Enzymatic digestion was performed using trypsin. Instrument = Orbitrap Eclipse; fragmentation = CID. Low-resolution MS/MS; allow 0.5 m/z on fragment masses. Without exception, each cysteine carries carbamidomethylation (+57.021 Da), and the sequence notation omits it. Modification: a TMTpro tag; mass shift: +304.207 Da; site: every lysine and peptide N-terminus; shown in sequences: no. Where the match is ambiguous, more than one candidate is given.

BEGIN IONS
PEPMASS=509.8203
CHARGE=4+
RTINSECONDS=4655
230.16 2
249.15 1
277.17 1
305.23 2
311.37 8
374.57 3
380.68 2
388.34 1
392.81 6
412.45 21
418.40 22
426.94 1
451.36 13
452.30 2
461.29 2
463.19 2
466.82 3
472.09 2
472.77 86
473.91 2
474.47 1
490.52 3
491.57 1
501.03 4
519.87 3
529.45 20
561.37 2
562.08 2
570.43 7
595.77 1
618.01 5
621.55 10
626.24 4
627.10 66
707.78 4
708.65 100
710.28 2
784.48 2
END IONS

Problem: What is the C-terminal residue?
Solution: Lysine (K).

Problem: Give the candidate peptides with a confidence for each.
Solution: DKSVTIYLGK - 0.99

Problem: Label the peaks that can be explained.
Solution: b(7)++ 708.65, b(6)++ 627.10, y(1) 451.36, y(3) 621.55, y(3)++ 311.37, b(5)++ 570.43, y(4)++ 392.81, b(6)-H2O++ 618.01, b(4)++ 519.87, b(5)-H2O++ 561.37, y(1) 13C 452.30

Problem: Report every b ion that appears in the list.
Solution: b4, b5, b6 and b7.

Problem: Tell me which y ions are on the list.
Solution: y1, y3 and y4.